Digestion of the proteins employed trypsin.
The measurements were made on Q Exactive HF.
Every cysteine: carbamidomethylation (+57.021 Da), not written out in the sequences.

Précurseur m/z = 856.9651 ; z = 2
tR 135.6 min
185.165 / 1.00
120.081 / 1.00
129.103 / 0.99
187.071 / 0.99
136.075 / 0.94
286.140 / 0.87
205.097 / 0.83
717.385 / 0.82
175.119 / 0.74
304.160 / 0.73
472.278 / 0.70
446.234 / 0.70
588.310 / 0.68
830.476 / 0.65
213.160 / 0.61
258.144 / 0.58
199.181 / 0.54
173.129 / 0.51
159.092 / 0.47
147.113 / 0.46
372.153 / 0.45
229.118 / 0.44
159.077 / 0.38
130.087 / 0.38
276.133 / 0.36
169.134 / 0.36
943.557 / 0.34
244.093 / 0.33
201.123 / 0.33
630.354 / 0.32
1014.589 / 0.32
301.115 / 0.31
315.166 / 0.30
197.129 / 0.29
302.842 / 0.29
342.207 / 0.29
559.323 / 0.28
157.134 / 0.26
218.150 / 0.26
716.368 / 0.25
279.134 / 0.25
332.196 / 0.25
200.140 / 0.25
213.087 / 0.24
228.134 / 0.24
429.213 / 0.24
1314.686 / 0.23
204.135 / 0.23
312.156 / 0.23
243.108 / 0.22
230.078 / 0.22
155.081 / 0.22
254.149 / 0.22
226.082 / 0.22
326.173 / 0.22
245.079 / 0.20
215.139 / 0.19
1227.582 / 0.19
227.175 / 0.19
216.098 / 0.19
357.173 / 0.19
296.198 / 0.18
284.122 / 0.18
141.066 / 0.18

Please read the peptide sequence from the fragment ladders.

From precursor m/z 856.9651 and charge 2+, the neutral mass comes to 1711.916 Da.

y ions read from the C-terminal end; the starting point is water plus a proton (19.018):
y1 147.113: +128.095 = K
y2 204.135: +57.022 = G
y3 332.196: +128.061 = Q
y4 446.234: +114.038 = N
y5 559.323: +113.089 = L/I
y6 630.354: +71.031 = A
y7 717.385: +87.031 = S
y8 830.476: +113.091 = L/I
y9 943.557: +113.081 = L/I
y10 1014.589: +71.032 = A
y? 1314.686: +300.097 = residues left unassigned
Last y ion to whole peptide (MH+): 398.24 = residues left unassigned

Here is the b series, read from the N-terminus and starting from a proton (1.007):
b? 187.071: +186.064 = possibly W, or A + D, or E + G
b? 286.140: +99.069 = V

Between the cleavages of b 286.140 and y 1314.686, by the precursor mass: 113.10 = L/I

Combined: [186.064 Da]VL[300.097 Da]ALLSALNQGK. These steps give only the mass of each gap. I and L are not distinguished.

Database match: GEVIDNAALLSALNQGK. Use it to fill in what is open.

GE weighs 186.064, for the gap of 186.064.
DNA weighs 300.107, for the gap of 300.097.
The whole peptide comes to 1711.910 Da, against 1711.916 measured.

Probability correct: 99%
Peak labels:
| m/z | ion |
|---|---|
| 129.10 | y1-18 |
| 130.09 | y1-17 |
| 147.11 | y1 |
| 159.08 | a2 |
| 187.07 | b2 |
| 204.14 | y2 |
| 258.14 | a3 |
| 286.14 | b3 |
| 301.12 | internal DNA |
| 315.17 | y3-17 |
| 332.20 | y3 |
| 372.15 | internal DNAA |
| 429.21 | y4-17 |
| 446.23 | y4 |
| 472.28 | y9^2+ |
| 559.32 | y5 |
| 630.35 | y6 |
| 717.39 | y7 |
| 830.48 | y8 |
| 943.56 | y9 |
| 1014.59 | y10 |
| 1314.69 | y13 |